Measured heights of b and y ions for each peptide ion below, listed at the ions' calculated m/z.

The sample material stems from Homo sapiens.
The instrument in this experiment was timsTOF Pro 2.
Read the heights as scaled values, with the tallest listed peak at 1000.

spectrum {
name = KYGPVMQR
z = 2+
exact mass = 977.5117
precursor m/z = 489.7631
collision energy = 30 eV
M/Z,relative abundance,label
349.187,254,b3+
434.218,730,y3+
533.286,317,y4+
545.308,214,b5+
630.339,516,y5+
687.361,1000,y6+
850.424,810,y7+
}

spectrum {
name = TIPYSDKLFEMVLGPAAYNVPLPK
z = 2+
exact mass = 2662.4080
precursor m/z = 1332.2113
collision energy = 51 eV
M/Z,relative abundance,label
454.302,224,y4+
1065.562,1000,b9+
1069.604,612,y10+
1126.625,306,y11+
1537.797,612,b13+
}

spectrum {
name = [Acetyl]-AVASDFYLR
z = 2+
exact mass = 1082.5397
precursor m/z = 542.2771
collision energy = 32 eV
M/Z,relative abundance,label
213.123,197,b2+
284.160,394,b3+
288.203,492,y2+
451.266,1000,y3+
598.335,394,y4+
713.362,836,y5+
800.394,590,y6+
871.431,558,y7+
}

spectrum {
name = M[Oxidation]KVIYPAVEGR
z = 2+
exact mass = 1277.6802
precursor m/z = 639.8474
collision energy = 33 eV
M/Z,relative abundance,label
276.138,570,b2+
361.183,74,y3+
375.206,326,b3+
460.251,81,y4+
488.290,289,b4+
531.289,163,y5+
628.341,1000,y6+
651.353,222,b5+
791.405,792,y7+
819.443,267,b7+
904.489,904,y8+
1003.557,311,y9+
}